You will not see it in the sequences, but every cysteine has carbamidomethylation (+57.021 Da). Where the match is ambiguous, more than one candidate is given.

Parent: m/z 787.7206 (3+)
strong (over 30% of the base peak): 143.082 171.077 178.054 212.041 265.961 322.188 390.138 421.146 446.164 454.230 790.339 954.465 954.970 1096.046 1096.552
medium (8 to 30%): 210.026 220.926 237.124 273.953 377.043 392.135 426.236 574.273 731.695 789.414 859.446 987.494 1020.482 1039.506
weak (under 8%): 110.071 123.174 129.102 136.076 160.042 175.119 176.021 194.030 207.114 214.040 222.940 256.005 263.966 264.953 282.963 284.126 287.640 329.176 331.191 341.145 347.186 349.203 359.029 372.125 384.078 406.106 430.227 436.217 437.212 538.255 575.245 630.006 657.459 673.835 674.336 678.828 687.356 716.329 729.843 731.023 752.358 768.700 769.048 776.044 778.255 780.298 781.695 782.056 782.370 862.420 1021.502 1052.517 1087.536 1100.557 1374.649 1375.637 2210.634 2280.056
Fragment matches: y1 +R = 175.12 | y2 +F = 322.19 | y3 +D = 437.21 | y4 +H = 574.27 | y4^2 = 287.64 | y5 +L = 687.36 | y7 +AT = 859.45 | y7^2 = 430.23 | y8 +Q = 987.49 | y14^2 = 862.42 | y16^2 +P[Oxidation]A = 954.47 | y18^2 +GL = 1039.51 | y19^2 +P[Oxidation] = 1096.05 | b2 +GP[Oxidation] = 171.08 | b3 +P[Oxidation] = 284.13 | b4 +G = 341.15 | b5 +L = 454.23 | b13 = 1374.65 | b19^2 = 1020.48 | y19-17^2 = 1087.54 | b5-18 = 436.22 | b13-18^2 = 678.83 | a2 = 143.08 | a5 = 426.24 | precursor-17^3 = 782.06 | immonium H = 110.07 | y16^2 M+1 = 954.97 | y19^2 M+1 = 1096.55
Match: GP[Oxidation]P[Oxidation]GLP[Oxidation]AHLDEELQATLHDFR 70%

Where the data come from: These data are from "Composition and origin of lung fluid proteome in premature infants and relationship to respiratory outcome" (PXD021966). The biological material was derived from Homo sapiens. Recorded for this sample: material: tracheal aspirate; clinical group: intubated premature infant with lung injury. The protease used was trypsin. Acquired on Q Exactive with HCD.